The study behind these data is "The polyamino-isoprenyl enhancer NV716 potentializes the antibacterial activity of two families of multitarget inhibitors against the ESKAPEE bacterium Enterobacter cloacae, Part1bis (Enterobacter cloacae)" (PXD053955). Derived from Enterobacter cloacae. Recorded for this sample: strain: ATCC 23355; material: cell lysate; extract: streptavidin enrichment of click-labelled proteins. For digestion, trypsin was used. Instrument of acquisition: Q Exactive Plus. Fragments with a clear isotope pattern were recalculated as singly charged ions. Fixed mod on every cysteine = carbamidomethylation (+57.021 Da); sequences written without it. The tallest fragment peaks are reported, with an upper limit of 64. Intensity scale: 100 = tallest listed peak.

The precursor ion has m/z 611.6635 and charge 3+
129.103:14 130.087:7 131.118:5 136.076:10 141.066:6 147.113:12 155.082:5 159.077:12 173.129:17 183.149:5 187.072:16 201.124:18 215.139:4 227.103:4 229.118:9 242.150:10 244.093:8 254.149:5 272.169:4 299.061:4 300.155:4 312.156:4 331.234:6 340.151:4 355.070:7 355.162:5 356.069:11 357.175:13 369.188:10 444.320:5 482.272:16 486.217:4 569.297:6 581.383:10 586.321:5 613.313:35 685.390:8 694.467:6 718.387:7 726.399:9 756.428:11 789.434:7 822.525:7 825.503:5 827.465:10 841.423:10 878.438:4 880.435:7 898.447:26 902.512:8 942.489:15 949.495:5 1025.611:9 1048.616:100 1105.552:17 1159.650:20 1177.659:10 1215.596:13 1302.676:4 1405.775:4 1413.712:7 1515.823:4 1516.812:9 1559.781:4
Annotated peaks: y1-H2O = 129.10, y1-NH3 = 130.09, y1 = 147.11, a2 = 159.08, b2 = 187.07, b3 = 300.16, y3 = 331.23, internal PEQ = 355.16, internal IQD = 357.18, y4 = 444.32, internal EIQD = 486.22, y5 = 581.38, y6 = 694.47, internal PEQIHL = 718.39, y7 = 822.53, y9 = 1048.62, y10-H2O = 1159.65, y10 = 1177.66, y12 = 1405.78, y13-H2O = 1515.82, y13-NH3 = 1516.81
Sequence: GEIQDIEPEQIHLAIK (0.99)
Modified residues: none | Elemental formula: C81H133N21O27 | Calculated mass: 1831.9680 Da | Precursor error: +0.4 ppm | Intensity explained: 41% | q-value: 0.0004 | Order not shown by the fragments: G1-E2, D5-I6, P8-E9, A14-I15